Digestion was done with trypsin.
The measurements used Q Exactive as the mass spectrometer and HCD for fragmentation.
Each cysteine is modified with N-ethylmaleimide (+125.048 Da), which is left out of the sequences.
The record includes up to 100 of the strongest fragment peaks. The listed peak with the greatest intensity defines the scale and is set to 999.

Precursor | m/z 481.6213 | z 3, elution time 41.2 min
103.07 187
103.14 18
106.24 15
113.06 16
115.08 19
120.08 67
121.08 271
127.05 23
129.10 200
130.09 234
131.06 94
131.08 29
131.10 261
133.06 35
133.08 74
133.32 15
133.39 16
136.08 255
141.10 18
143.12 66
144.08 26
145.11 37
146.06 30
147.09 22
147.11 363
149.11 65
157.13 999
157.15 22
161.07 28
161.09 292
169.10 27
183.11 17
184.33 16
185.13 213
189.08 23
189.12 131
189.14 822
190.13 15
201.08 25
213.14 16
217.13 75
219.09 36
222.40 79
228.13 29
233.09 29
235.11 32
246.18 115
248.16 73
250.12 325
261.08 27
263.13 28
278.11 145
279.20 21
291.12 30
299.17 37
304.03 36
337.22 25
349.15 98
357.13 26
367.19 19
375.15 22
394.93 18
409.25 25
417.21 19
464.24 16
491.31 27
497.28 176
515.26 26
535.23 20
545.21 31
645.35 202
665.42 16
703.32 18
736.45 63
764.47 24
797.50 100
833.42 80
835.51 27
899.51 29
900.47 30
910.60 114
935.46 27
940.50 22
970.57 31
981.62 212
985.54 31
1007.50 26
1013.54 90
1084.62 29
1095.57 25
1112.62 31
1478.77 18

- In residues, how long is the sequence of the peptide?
  Peptide length = 13 residues.

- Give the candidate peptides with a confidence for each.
  ALNYAINRPALVK
Confidence: 99%

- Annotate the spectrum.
  147.11 y1 | 246.18 y2 | 797.50 y7 | 910.60 y8 | 981.62 y9 | 491.31 y9^2 | 185.13 b2 | 299.17 b3 | 1013.54 b9 | 129.10 y1-18 | 130.09 y1-17 | 515.26 b5-18 | 157.13 a2 | 349.15 internal NYA | 136.08 Imm-Y

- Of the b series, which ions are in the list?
  b2, b3 and b9.

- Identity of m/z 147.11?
  That's y1 at m/z 147.11, in other words the last residue (K), charge 1+.